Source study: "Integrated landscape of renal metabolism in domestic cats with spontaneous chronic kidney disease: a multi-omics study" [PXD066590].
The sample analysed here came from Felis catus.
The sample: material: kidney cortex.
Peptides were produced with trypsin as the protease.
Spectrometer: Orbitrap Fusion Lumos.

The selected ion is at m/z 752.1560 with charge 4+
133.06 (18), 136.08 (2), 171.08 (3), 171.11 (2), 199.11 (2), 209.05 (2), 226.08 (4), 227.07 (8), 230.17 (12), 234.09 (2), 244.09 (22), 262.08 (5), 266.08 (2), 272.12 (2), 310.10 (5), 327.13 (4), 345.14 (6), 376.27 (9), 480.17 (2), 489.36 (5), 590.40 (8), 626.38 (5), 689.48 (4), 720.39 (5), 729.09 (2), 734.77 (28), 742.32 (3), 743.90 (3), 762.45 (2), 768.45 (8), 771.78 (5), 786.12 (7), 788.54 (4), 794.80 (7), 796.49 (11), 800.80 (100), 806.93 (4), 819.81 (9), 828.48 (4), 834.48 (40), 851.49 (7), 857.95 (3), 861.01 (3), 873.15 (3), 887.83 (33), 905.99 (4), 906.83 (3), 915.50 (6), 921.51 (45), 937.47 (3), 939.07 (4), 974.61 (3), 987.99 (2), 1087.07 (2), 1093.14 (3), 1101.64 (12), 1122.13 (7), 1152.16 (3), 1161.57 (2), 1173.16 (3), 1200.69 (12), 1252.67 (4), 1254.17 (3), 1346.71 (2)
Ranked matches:
1. DQTC[Carbamidomethyl]TPTPVEREPYK[TMT6plex]GEVVTLK[TMT6plex]: 99%
Mods: carbamidomethylation on C4, a TMT 6/10/11-plex tag on K15 and a TMT 6/10/11-plex tag on K22
Calculated monoisotopic mass: 3004.5945 Da
Matched intensity: 75%
Bond coverage: 15 of 21
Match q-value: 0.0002
Source protein: Amidohydrolase-related domain-containing protein (DPYS, A0ABI7YJM2)
Position in protein: 496-517
Neutral mass: 3004.595 Da
Peak identities: imm. Y = 136.08, internal TP-CO = 171.11, internal TP = 199.11, b2-H2O = 226.08, b2-NH3 = 227.07, intact tag = 230.17, internal TC[Carbamidomethyl]-CO = 234.09, b2 = 244.09, internal TC[Carbamidomethyl] = 262.08, b3-H2O = 327.13, b3 = 345.14, y1 = 376.27, y2 = 489.36, y3 = 590.40, y12+++ = 626.38, y4 = 689.48, y15+++ = 734.77, y16+++ = 768.45, y5 = 788.54, y10++ = 796.49, y17+++ = 800.80, y18+++ = 834.48, y11++ = 861.01, y19+++ = 887.83, y20+++ = 921.51, y12++ = 939.07, y7 = 974.61, y15-NH3++ = 1093.14, y15++ = 1101.64, y16++ = 1152.16, y17++ = 1200.69